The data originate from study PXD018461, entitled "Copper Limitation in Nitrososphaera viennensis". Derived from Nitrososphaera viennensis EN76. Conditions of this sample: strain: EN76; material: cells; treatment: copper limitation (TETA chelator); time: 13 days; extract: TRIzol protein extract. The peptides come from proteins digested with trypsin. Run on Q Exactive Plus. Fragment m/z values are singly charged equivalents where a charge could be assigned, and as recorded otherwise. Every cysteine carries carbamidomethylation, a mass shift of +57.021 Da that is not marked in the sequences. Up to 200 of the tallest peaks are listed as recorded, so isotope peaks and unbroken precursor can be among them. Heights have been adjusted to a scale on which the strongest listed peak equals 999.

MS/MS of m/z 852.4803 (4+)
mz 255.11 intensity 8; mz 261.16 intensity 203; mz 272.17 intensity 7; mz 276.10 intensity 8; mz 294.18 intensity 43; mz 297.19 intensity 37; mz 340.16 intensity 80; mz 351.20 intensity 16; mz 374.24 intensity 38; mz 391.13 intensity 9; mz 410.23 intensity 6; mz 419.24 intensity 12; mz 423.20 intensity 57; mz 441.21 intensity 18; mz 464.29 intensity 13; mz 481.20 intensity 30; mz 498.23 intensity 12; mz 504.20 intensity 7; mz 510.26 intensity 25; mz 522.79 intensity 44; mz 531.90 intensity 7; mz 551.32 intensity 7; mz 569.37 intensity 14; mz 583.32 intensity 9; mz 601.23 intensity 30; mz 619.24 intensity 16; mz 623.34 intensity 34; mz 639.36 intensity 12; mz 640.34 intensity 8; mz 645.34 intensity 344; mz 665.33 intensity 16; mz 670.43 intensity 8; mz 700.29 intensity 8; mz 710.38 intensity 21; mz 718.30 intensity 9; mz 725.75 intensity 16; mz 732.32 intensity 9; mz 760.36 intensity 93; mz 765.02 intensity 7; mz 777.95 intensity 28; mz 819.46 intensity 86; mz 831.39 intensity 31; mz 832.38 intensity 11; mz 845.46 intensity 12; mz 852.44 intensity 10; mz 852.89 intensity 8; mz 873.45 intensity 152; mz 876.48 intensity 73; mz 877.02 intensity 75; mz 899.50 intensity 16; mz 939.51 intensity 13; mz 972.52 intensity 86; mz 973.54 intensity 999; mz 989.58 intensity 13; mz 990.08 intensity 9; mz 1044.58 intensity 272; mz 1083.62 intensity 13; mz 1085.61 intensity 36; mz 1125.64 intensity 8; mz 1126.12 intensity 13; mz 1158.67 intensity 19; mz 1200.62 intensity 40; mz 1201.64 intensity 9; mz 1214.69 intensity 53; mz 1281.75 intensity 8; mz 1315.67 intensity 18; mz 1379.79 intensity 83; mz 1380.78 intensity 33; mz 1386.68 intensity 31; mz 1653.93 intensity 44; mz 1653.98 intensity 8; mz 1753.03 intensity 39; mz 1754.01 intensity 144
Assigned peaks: 294.18 = y(2) +FK, 510.26 = y(4) +SE, 623.34 = y(5) +L, 819.46 = y(7) +PV, 410.23 = y(7)^2, 876.48 = y(8) +G, 973.54 = y(9) +P, 1044.58 = y(10) +A, 522.79 = y(10)^2, 1214.69 = y(12) +GI, 261.16 = b(2) +IF, 374.24 = b(3) +L, 670.43 = b(6) +PAK, 899.50 = b(9) +GGD, 1083.62 = b(11) +IA, 777.95 = b(15)^2, 1653.98 = b(16) +V, 1753.03 = b(17) +V, 877.02 = b(17)^2, 989.58 = b(20)^2 +PAG, 1125.64 = b(23)^2 +NTG, 297.19 = internal PAK, 340.16 = internal PAGN, 351.20 = internal PGPV, 441.21 = internal PAGNT, 464.29 = internal PGPVL, 498.23 = internal PAGNTG, 551.32 = internal PGPVLS, 990.08 = b(20)^2 M+1
Call: IFLPAKGGDIATKEIVVPAGNTGIAPGPVLSEFK 90%
PTMs: none | Formula: C158H256N38O45 | Calculated mass: 3405.8912 Da | Precursor mass error: +0.3 ppm | Matched intensity: 59% | Protein's organism: Nitrososphaera viennensis | Neutral mass: 3405.892 Da | Order not fixed by the main ion series: I1-F2, P4-K6, G7-D9, I10-A11, T12-I15, P18-G20, N21-T22, P28-V29, S31-E32, F33-K34